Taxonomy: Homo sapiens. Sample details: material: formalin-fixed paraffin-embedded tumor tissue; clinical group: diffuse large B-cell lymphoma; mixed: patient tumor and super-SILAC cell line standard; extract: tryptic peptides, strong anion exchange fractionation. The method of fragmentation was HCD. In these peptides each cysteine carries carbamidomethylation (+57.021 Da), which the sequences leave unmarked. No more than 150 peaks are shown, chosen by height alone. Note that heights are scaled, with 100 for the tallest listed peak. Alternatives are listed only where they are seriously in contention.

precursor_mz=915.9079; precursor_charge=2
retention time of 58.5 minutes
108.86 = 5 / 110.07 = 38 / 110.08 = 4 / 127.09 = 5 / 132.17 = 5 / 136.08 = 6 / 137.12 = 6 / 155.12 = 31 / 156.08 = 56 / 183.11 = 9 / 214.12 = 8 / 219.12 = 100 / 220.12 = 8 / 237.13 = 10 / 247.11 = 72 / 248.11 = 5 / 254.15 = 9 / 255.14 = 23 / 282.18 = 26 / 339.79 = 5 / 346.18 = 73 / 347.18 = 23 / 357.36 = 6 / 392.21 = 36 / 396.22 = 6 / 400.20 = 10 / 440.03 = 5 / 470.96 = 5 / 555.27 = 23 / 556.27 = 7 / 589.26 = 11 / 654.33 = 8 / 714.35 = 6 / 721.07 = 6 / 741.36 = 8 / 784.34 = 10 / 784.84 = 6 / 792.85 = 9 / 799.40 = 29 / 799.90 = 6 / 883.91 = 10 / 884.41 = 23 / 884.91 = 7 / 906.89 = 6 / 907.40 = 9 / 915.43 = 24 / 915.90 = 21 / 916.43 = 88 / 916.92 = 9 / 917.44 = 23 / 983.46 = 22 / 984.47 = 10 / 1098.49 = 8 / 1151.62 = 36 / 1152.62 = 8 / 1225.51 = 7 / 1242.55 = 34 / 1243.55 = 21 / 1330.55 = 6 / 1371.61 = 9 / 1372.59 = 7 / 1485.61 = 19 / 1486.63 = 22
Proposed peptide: M(+15.99)VVNEGSDGGQSVYHVH (prob. 0.99)
Modified residues: oxidation on M1; Molecular formula: C76H115N23O28S; Theoretical neutral mass: 1829.8003 Da; Bond coverage: 12 of 16; Organism: Homo sapiens; Measured neutral mass: 1829.801 Da
Explained peaks: 156.08 -> y1; 255.14 -> y2; 392.21 -> y3; 555.27 -> y4; 654.33 -> y5; 741.36 -> y6; 983.46 -> y9; 1098.49 -> y10; 1242.55 -> y12; 1371.61 -> y13; 1485.61 -> y14; 792.85 -> y15++; 247.11 -> b2; 346.18 -> b3; 589.26 -> b5; 237.13 -> y2-H2O; 1225.51 -> y12-NH3; 784.34 -> y15-NH3++; 183.11 -> b2-CH4SO; 282.18 -> b3-CH4SO; 219.12 -> a2; 883.91 -> p-CH4SO++; 906.89 -> p-H2O++; 907.40 -> p-NH3++; 915.90 -> p++; 214.12 -> int. VN; 400.20 -> int. VYH; 110.07 -> Imm-H; 136.08 -> Imm-Y; 220.12 -> a2 M+1; 248.11 -> b2 M+1; 347.18 -> b3 M+1; 556.27 -> y4 M+1; 784.84 -> y15-NH3++ M+1; 984.47 -> y9 M+1; 1243.55 -> y12 M+1